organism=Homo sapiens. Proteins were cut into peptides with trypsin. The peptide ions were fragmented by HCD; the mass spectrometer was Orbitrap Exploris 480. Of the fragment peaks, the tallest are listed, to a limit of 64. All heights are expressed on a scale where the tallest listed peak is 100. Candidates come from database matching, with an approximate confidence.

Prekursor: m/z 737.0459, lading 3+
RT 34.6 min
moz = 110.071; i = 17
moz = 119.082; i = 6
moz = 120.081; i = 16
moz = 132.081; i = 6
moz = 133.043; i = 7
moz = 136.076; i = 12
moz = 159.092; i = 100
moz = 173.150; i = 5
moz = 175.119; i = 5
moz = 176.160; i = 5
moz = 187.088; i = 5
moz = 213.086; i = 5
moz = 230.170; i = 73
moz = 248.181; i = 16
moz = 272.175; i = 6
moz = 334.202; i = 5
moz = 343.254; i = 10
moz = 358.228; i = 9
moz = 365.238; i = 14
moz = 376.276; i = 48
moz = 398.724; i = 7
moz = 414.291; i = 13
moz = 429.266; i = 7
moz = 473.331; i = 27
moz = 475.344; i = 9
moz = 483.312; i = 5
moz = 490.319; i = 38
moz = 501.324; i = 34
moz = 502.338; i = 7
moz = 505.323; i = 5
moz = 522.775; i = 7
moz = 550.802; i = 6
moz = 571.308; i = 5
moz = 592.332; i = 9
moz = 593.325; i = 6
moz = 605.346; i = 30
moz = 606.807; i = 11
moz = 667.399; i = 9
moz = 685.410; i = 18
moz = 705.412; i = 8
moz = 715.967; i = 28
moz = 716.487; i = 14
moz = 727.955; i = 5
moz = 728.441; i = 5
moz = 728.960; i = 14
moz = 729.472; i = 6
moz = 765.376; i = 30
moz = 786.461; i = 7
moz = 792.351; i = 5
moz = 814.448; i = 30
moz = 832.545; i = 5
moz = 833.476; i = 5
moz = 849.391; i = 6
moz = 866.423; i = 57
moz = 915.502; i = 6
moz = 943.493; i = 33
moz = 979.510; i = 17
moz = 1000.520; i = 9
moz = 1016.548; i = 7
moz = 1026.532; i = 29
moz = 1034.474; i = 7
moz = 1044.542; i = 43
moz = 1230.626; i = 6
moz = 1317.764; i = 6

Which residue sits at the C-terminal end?
Lysine, K.

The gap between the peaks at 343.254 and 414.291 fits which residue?
Gap of 71.037 observed, consistent with residue mass 71.037 for alanine (A).

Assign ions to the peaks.
376.276 is y1, 490.319 is y2, 605.346 is y3, 765.376 is y4, 866.423 is y5, 979.510 is y6, 343.254 is b1, 414.291 is b2, 501.324 is b3, 685.410 is b5, 814.448 is b6, 943.493 is b7, 1044.542 is b8, 1230.626 is b9, 849.391 is y5-NH3, 483.312 is b3-H2O, 667.399 is b5-H2O, 1026.532 is b8-H2O, 473.331 is a3, 786.461 is a6, 915.502 is a7, 1016.548 is a8, 133.043 is C(cam) immonium, 159.092 is W immonium, 230.170 is tag ion

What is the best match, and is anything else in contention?
(tmt)-LASPSEETWITC(cam)DNK(tmt)
ID confidence: 99%
Other contenders: none

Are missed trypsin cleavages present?
Zero.

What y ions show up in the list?
y1, y2, y3, y4, y5 and y6.

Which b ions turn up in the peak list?
b1, b2, b3, b5, b6, b7, b8 and b9.

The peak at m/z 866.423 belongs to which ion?
The m/z 866.423 peak is y5, meaning the last 5 residues (TCDNK), charge 1+.